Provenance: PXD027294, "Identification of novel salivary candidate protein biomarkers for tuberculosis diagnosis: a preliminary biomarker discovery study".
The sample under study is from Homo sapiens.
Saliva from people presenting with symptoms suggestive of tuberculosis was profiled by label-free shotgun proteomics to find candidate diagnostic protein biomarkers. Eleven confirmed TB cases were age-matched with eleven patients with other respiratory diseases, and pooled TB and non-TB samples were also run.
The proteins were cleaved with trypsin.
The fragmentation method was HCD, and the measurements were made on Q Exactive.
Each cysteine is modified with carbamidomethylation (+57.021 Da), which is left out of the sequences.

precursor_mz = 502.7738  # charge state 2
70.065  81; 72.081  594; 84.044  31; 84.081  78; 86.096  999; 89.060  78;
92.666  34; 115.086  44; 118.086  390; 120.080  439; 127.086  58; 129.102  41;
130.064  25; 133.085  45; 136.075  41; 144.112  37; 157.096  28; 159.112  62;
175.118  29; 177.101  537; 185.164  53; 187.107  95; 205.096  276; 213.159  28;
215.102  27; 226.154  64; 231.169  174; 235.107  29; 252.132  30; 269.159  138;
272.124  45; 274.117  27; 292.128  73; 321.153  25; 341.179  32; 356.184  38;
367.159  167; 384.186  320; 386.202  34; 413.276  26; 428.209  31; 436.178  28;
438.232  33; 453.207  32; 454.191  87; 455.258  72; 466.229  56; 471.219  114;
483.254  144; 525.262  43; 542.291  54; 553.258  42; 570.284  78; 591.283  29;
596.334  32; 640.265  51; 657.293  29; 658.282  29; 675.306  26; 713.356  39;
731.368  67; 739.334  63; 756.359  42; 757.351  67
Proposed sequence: SPAQYQVVL (prob. 40%)
Precursor neutral mass: 1003.533 Da
Peak annotations:
70.065  81 imm P; 72.081  594 imm V; 84.044  31 imm Q-NH3; 84.081  78 none; 86.096  999 imm L/I; 89.060  78 none;
92.666  34 none; 115.086  44 none; 118.086  390 none; 120.080  439 none; 127.086  58 none; 129.102  41 none;
130.064  25 none; 133.085  45 none; 136.075  41 imm Y; 144.112  37 none; 157.096  28 a2; 159.112  62 none;
175.118  29 none; 177.101  537 none; 185.164  53 none; 187.107  95 none; 205.096  276 none; 213.159  28 y2-H2O;
215.102  27 none; 226.154  64 none; 231.169  174 y2; 235.107  29 none; 252.132  30 none; 269.159  138 none;
272.124  45 none; 274.117  27 none; 292.128  73 none; 321.153  25 none; 341.179  32 none; 356.184  38 none;
367.159  167 b4-NH3; 384.186  320 b4; 386.202  34 none; 413.276  26 none; 428.209  31 none; 436.178  28 none;
438.232  33 none; 453.207  32 none; 454.191  87 none; 455.258  72 none; 466.229  56 none; 471.219  114 none;
483.254  144 none; 525.262  43 none; 542.291  54 none; 553.258  42 none; 570.284  78 none; 591.283  29 none;
596.334  32 none; 640.265  51 none; 657.293  29 b6-H2O; 658.282  29 b6-NH3; 675.306  26 b6; 713.356  39 none;
731.368  67 none; 739.334  63 none; 756.359  42 b7-H2O; 757.351  67 b7-NH3